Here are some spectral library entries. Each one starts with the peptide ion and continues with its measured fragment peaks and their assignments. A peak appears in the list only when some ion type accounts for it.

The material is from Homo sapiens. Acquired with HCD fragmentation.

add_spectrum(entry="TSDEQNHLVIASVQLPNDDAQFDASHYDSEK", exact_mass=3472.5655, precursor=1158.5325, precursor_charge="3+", mass=[327.1300,363.1852,442.1547,478.2118,639.3120,641.2723,756.8180,761.8834,778.3369,812.3177,865.3651,910.8725,919.8743,920.3767,925.4036,936.4051,976.4327,1024.4717,1051.4397,1137.5581,1198.5046,1208.5936,1278.6132,1295.6174,1309.5236,1326.5625,1376.6775,1394.6680,1397.6050,1522.7676,1635.8499,1821.7045,1838.7379,1951.8656], y=[6,16,8,16,32,25,8,9,22,18,10,7,67,100,28,25,14,57,10,40,31,39,10,8,7,15,23,8,20,47,50,8,96,7], ann=["int(PND)","y3","int(PNDD)","y4","b12-H2O++","y5","y13++","b14++","y6","b7","y7","y16-H2O++","y16++","y16++ isotope","b8","y8","y17++","b9","y9","b10","y10","b11","b12-NH3","b12","y11-NH3","y11","b13-H2O","b13","y12","b14","b15","y16-NH3","y16","y17"])
Chance of being right: 99%

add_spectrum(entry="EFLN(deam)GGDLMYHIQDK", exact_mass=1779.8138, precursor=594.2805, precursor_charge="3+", mass=[129.1025,130.0865,136.0758,147.1128,230.0771,249.1232,259.1088,262.1400,277.1190,286.1399,345.1032,372.1889,373.1725,390.1986,432.1700,503.2824,524.2679,610.2927,638.8016,640.3420,687.3090,687.8066,696.3149,752.8580,803.4019,934.4449,1047.5328], y=[18,12,14,21,13,100,20,22,32,5,39,17,12,23,8,23,5,15,34,38,13,18,71,10,47,42,16], ann=["y1-H2O","y1-NH3","immonium Y","y1","int(N(deam)GG)","a2","b2-H2O","y2","b2","int(LN(deam)G)","int(N(deam)GGD)","b3-H2O","y3-NH3","b3","int(MYH)","y4","y8++","y10++","y11++","y5","b12-H2O++","b12-NH3++","b12++","y13++","y6","y7","y8"])
Chance of being right: 99%

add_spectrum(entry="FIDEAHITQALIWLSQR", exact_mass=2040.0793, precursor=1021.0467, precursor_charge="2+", mass=[175.1194,209.1044,223.1552,233.1646,251.1505,261.1596,316.1146,376.1877,390.2087,453.1708,503.2950,505.2281,685.3304,689.3742,713.3267,733.4235,768.9376,798.4183,802.4504,826.4030,890.9708,915.5374,927.4565,969.5424,986.5720,1012.0383,1012.5391,1055.5138,1114.6281,1126.5607,1215.6849,1239.6499,1328.7678,1352.7323,1465.8286,1466.8304,1536.8577,1634.8748], y=[10,4,4,10,5,4,10,5,17,6,18,5,24,29,60,19,5,12,16,27,5,17,5,4,19,11,17,5,25,15,100,13,46,6,22,25,4,6], ann=["y1","int(AH)","int(HI-CO)","a2","int(HI)","b2","int(DEA)","b3","y3","int(DEAH)","y4","b4","a6","y5","b6","y12++","y13++","a7","y6","b7","y15++","y7","b8","y8-NH3","y8","precursor-H2O++","precursor-NH3++","b9","y9","b10","y10","b11","y11","b12","y12","y12 isotope","y13","b14-NH3"])
Chance of being right: 99%

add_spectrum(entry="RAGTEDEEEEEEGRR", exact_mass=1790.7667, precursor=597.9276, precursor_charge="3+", mass=[157.1083,175.1189,194.6240,231.0972,241.0819,245.0772,259.0919,259.1453,314.6634,323.6665,371.2120,379.1831,386.2146,388.1871,388.2407,443.7051,452.7086,500.2607,508.2242,515.2583,517.2292,572.7473,581.7524,591.9273,592.2562,612.2744,613.2591,629.2985,630.2839,639.2672,646.3230,731.3292,741.3102,742.3010,758.3423,759.3259,775.3661,782.8174,809.3332,818.3397,860.3707,871.3506,887.3925,888.3740,989.4142,1016.4266,1017.4106,1146.4553,1275.4919,1404.5481], y=[6,32,26,3,12,6,11,24,3,26,17,3,3,34,8,2,33,13,6,20,25,11,69,42,100,3,12,12,83,11,6,3,3,3,14,41,2,11,24,54,8,2,8,35,3,3,29,14,11,8], ann=["y1-H2O","y1","y3++","int(TE)","int(EE-H2O)","int(ED)","int(EE)","y4++","y5-H2O++","y5++","y3-NH3","y6-H2O++","b4","y6++","y3","y7-H2O++","y7++","y4-NH3","y8-H2O++","b5","y8++","y9-H2O++","y9++","precursor-H2O+++","precursor-NH3+++","b6-H2O","b6-NH3","y5-NH3","b6","y10++","y5","a7","b7-H2O","b7-NH3","y6-NH3","b7","y6","y13++","b14++","y14++","a8","b8-NH3","y7-NH3","b8","a9","y8-NH3","b9","b10","b11","b12"])
Chance of being right: 99%